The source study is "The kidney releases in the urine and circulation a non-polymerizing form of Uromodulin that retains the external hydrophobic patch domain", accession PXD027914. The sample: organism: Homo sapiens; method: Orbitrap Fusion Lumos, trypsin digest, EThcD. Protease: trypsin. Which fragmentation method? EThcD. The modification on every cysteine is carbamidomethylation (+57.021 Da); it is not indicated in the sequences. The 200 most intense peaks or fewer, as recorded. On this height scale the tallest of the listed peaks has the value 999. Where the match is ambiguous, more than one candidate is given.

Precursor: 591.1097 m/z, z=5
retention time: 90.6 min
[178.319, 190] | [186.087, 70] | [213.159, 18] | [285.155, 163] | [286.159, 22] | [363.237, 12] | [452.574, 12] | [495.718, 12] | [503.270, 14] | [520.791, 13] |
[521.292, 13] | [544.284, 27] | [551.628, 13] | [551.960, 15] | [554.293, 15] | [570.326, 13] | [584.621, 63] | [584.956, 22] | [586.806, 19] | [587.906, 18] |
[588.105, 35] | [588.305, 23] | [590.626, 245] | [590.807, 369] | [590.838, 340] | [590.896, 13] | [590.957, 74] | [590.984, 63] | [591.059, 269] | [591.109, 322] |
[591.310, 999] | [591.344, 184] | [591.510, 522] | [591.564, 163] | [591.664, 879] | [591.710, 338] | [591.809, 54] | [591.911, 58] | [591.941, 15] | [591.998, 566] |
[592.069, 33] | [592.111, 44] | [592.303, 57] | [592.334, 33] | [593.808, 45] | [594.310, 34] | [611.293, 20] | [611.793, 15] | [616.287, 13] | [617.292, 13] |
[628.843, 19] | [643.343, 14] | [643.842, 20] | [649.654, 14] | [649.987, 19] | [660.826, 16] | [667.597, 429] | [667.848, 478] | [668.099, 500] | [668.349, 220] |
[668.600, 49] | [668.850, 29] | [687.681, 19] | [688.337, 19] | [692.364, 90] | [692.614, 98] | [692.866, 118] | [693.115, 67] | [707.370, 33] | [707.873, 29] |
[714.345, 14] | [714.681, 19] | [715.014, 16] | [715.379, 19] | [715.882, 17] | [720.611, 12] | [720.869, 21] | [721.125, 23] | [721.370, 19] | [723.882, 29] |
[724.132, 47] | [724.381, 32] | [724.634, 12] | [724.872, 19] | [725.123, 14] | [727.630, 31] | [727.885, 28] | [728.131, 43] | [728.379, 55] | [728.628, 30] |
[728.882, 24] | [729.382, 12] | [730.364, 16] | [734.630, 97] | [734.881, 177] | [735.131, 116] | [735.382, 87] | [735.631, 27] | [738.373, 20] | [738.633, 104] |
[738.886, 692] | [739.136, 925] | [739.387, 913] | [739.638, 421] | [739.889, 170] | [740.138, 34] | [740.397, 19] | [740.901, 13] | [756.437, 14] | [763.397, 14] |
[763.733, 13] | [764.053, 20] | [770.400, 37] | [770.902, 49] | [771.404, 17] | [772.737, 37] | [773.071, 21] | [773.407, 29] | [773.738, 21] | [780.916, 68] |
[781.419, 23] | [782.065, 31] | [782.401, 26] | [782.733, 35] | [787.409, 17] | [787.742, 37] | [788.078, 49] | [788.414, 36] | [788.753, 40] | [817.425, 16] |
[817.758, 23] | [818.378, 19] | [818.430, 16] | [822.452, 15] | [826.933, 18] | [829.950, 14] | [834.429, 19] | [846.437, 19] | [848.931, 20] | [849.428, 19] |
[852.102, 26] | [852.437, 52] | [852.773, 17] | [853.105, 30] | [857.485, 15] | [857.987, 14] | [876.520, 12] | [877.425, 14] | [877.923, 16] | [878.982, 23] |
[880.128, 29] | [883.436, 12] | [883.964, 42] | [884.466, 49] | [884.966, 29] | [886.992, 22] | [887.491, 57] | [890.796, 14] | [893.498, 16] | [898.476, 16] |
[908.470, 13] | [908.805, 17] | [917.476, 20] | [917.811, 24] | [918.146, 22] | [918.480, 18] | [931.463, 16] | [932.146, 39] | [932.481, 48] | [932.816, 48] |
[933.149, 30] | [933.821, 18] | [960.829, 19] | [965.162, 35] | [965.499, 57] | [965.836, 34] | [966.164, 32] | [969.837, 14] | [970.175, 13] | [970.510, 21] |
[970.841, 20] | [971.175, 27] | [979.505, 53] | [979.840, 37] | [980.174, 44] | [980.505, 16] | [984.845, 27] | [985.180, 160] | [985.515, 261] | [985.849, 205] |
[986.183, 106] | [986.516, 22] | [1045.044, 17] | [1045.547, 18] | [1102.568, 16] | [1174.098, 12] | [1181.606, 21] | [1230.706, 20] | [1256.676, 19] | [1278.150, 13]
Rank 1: GQVPLPFHLSYDPAQVKPGHTYSVSAR - confident, 99%
Modifications: none | Molecular formula: C135H203N37O38 | Precursor error: +1.1 ppm | Matched intensity: 22% | Precursor neutral mass: 2950.512 Da | Order not fixed by the main ion series: G1-Q2, L5-F7, S10-Y11, D12-A14, K17-Y22, V24-S25
Annotated peaks: b2 = 186.087; b3 = 285.155; b3 M+1 = 286.159; z5 = 503.270; precursor^5 = 591.109; precursor^5 M+1 = 591.310; precursor^5 M+2 = 591.510; precursor^5 M+3 = 591.710; z11^2 = 593.808; z11^2 M+1 = 594.310; c11^2 = 628.843; z12^2 = 643.343; z12^2 M+1 = 643.842; z18^3 = 649.654; z18^3 M+1 = 649.987; z13^2 = 707.370; z13^2 M+1 = 707.873; y13^2 = 715.379; y13^2 M+1 = 715.882; precursor^4 = 738.633; c7 = 756.437; c14^2 = 770.400; c14^2 M+1 = 770.902; c14^2 M+2 = 771.404; c22^3 = 817.425; c22^3 M+1 = 817.758; c15^2 = 834.429; c23^3 = 846.437; z16^2 = 848.931; z16^2 M+1 = 849.428; z23^3 = 852.102; z23^3 M+1 = 852.437; z23^3 M+2 = 852.773; z23^3 M+3 = 853.105; c16^2 = 883.964; c16^2 M+1 = 884.466; c16^2 M+2 = 884.966; c8 = 893.498; c25^3 = 908.470; c25^3 M+1 = 908.805; z25^3 = 917.476; z25^3 M+1 = 917.811; z25^3 M+2 = 918.146; z25^3 M+3 = 918.480; c26^3 = 932.146; c26^3 M+1 = 932.481; c26^3 M+2 = 932.816; c26^3 M+3 = 933.149; c11 = 1256.676